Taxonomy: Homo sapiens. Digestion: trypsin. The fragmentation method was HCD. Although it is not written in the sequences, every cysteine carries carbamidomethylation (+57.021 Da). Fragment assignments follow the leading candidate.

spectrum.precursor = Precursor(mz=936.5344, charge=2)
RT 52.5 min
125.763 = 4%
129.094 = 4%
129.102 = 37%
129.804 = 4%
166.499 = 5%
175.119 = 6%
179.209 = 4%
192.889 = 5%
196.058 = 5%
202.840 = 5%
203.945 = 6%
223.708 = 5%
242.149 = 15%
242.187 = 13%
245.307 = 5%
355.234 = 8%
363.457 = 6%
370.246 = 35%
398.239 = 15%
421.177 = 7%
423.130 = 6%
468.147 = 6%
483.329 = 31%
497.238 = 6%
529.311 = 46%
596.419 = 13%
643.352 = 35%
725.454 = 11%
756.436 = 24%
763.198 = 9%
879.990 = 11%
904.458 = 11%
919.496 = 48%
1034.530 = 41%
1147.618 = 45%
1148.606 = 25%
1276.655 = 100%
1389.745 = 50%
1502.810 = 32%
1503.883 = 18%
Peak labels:
mz,ion
175.119,y1
242.149,int(QL)
242.187,b2
355.234,int(QLI)
370.246,b3
483.329,b4
529.311,y5
596.419,b5
643.352,y6
725.454,b6
756.436,y7
879.990,y15++
919.496,y8
1034.530,y9
1147.618,y10
1276.655,y11
1389.745,y12
1502.810,y13
Peptide candidates:
* IKQLIELDYLNPGSIR	very strong, 99%
PTMs: none | Calculated mass: 1871.0516 Da | Precursor error: +1.4 ppm | Share of listed intensity explained: 74% | Organism: Homo sapiens | Order taken from the database: P12-I15